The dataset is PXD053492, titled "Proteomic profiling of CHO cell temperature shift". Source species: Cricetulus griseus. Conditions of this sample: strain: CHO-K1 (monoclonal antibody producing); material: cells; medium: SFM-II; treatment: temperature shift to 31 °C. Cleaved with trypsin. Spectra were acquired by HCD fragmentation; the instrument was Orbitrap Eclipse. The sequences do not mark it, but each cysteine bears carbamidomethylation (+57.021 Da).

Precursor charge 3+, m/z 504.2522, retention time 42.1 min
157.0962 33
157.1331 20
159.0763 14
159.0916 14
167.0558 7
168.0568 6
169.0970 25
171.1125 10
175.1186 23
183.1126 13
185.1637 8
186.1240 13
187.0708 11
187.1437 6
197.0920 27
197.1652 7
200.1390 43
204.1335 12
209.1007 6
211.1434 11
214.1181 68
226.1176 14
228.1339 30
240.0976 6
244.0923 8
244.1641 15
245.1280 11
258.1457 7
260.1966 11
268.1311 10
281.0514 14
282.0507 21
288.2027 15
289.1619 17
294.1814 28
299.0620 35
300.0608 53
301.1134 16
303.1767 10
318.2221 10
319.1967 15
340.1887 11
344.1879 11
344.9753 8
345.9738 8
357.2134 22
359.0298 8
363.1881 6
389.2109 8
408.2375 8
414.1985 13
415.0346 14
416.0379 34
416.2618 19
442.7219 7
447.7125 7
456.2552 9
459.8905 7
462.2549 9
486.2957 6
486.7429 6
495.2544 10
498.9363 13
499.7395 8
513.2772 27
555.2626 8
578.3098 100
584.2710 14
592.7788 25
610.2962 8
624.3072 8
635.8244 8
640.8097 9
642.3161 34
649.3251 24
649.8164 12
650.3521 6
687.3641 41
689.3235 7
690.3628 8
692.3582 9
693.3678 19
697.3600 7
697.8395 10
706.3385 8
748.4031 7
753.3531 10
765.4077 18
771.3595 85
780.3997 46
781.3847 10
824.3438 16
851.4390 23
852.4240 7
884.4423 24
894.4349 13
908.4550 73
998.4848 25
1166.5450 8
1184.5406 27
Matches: {"VNLGENIEEGHATK": "99%"}
Modified residues: none
Calculated monoisotopic mass: 1509.7423 Da
Share of listed intensity explained: 30%
Bonds covered: 10 of 13
Measured neutral mass: 1509.735 Da
Peak annotations: 186.1240: a2+ | 197.0920: b2-NH3+ | 214.1181: b2+ | 301.1134: int. GEN | 319.1967: y3+ | 414.1985: int. NLGE | 442.7219: y8++ | 456.2552: y4+ | 495.2544: b5-H2O+ | 499.7395: y9++ | 513.2772: y5+ | 555.2626: y10-H2O++ | 584.2710: y11-NH3++ | 592.7788: y11++ | 624.3072: y6-H2O+ | 640.8097: y12-NH3++ | 642.3161: y6+ | 649.3251: y12++ | 697.8395: y13-NH3++ | 706.3385: y13++ | 753.3531: y7-H2O+ | 771.3595: y7+ | 884.4423: y8+ | 998.4848: b9+ | 1166.5450: y11-H2O+ | 1184.5406: y11+
Further peaks fit a co-eluting peptide: KLDPGWKPQVSEK (3+), giving 357.2134: b3+ | 363.1881: y3+ | 462.2549: y4+ | 687.3641: y6+ | 697.3600: b6+